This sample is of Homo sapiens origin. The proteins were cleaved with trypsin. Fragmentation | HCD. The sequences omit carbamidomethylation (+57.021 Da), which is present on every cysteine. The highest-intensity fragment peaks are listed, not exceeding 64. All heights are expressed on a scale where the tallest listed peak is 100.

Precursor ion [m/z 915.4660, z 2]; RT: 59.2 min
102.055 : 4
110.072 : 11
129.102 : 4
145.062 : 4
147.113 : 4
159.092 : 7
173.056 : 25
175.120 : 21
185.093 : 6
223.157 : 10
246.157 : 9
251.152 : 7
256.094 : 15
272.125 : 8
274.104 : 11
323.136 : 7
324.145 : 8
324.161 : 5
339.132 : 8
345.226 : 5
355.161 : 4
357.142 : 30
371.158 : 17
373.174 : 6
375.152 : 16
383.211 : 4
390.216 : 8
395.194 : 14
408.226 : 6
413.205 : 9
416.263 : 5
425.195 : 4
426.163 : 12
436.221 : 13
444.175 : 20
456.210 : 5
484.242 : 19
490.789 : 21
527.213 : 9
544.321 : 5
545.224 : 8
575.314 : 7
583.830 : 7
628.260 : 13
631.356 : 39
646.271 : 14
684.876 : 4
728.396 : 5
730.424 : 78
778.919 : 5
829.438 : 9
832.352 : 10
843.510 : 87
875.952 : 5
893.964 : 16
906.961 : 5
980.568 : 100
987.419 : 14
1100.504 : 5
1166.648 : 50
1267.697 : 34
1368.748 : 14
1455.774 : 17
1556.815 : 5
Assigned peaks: y1 +R 175.120; y2 +A 246.157; y3 +V 345.226; y4 +A 416.263; y5 +Q 544.321; y6 +S 631.356; y7 +V 730.424; y8 +I 843.510; y9 +H 980.568; y9^2 490.789; y10 +W 1166.648; y10^2 583.830; y11 +T 1267.697; y12 +T 1368.748; y12^2 684.876; y13 +S 1455.774; y13^2 728.396; y14 +T 1556.815; y14^2 778.919; y15^2 +T 829.438; b1 +[+43.0058]-E 173.056; b2 +T 274.104; b3 +T 375.152; b8 987.419; b9 +I 1100.504; y10-NH3^2 575.314; b2-H2O 256.094; b3-H2O 357.142; b4-H2O 444.175; b5-H2O 545.224; b6-H2O 646.271; b7-H2O 832.352; a1 145.062; internal-HI-CO 223.157; internal-HI 251.152; internal-WH 324.145; internal-TWH 425.195; imm(E) 102.055; imm(H) 110.072; imm(W) 159.092
Candidate sequences:
1. [+43.0058]-ETTSTTWHIVSQAVAR (confident)
Elemental formula: C78H124N24O27 | Calculated monoisotopic mass: 1828.9068 Da | Precursor error: +5.8 ppm | Residues whose order the peaks leave open: none